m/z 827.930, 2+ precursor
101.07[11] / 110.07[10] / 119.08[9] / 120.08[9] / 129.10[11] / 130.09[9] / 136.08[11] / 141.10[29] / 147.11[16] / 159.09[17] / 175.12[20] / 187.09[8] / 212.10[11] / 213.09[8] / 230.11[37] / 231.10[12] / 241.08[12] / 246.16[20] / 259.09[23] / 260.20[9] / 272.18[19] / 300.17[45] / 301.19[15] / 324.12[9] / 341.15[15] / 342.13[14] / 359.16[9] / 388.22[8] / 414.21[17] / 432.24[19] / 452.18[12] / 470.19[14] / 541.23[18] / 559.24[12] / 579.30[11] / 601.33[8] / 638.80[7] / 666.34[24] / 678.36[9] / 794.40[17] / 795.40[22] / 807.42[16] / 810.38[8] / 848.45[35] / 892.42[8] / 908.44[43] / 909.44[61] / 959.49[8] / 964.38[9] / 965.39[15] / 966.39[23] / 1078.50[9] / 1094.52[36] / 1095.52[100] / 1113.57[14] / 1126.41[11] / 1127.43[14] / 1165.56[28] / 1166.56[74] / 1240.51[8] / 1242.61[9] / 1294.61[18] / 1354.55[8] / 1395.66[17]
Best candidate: LWIEHQPQDTFLK, 99%
Chemical formula: C78H115N19O21
Calculated monoisotopic mass: 1653.8515 Da
Intensity explained: 24%
Measured neutral mass: 1653.845 Da
Labelled peaks: 300.17 -> b2, 848.45 -> y7, 272.18 -> a2, 159.09 -> immonium W, 1395.66 -> b11, 147.11 -> y1, 807.42 -> b6, 341.15 -> int PQD, 1113.57 -> y9, 129.10 -> y1-H2O, 101.07 -> immonium Q, 110.07 -> immonium H, 120.08 -> immonium F, 260.20 -> y2, 130.09 -> y1-NH3, 678.36 -> y11^2+, 1242.61 -> y10, 959.49 -> y8-NH3

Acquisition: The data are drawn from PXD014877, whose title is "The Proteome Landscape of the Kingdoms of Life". Sample conditions: organism: Gallus gallus; fraction: high-pH fraction 7. The enzyme used for digestion was trypsin. Tandem mass spectra were obtained on Q Exactive by means of HCD fragmentation.